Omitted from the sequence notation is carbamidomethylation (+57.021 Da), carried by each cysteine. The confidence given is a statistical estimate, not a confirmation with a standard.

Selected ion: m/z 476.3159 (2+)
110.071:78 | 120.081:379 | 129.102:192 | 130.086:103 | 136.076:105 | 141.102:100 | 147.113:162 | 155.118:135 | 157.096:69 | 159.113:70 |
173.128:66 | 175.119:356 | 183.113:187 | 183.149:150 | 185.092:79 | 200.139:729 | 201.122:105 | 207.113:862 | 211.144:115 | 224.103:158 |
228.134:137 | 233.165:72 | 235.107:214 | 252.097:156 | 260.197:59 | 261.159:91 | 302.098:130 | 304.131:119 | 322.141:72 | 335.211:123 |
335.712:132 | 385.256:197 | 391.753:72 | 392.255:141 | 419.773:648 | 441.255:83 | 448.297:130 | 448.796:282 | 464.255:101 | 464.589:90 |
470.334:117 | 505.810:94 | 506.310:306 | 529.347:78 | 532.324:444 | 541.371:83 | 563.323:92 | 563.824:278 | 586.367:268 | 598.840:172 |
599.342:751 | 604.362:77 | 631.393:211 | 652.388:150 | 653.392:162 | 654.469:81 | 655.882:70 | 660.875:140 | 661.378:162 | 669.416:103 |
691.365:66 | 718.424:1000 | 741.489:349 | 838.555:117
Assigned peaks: 147.113 (y1) | 260.197 (y2) | 470.334 (y4) | 541.371 (y5) | 741.489 (y7) | 419.773 (y8²⁺) | 211.144 (b2) | 129.102 (y1-H2O) | 130.086 (y1-NH3) | 183.149 (a2)
Interpretation: LPSLAPLIK (50%); alternatively IPSLAPLIK (50%)

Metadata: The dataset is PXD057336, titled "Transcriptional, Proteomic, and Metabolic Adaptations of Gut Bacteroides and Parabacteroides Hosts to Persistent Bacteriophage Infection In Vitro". Proteolytic enzyme: trypsin. Instrument used: Orbitrap Exploris 480. Fragmentation used: HCD.